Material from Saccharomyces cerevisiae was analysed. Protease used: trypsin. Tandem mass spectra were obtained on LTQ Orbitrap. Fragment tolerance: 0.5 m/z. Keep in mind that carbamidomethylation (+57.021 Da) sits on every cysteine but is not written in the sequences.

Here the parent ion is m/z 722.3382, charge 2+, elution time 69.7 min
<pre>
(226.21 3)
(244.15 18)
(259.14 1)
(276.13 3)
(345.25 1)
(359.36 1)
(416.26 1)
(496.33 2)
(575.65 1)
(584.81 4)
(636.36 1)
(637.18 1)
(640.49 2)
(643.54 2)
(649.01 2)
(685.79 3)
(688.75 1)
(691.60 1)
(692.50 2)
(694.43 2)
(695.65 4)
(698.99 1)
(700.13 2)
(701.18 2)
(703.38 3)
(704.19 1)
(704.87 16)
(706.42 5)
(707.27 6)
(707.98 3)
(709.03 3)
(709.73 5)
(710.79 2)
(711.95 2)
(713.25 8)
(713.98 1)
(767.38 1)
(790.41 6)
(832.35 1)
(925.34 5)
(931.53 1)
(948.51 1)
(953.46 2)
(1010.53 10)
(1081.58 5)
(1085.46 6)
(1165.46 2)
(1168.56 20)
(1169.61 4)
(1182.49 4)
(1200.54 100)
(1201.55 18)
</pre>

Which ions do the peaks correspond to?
[(244.15, "y2"), (790.41, "y6"), (953.46, "y7"), (1010.53, "y8"), (1081.58, "y9"), (1168.56, "y10"), (584.81, "y10^2"), (276.13, "b2"), (1085.46, "b9"), (1200.54, "b10"), (226.21, "y2-18"), (259.14, "b2-17"), (416.26, "b4-18"), (1182.49, "b10-18"), (713.25, "prec-18^2"), (1169.61, "y10+i"), (1201.55, "b10+i")]

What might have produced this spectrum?
FQSAGYFFHDPK (confidence 99%)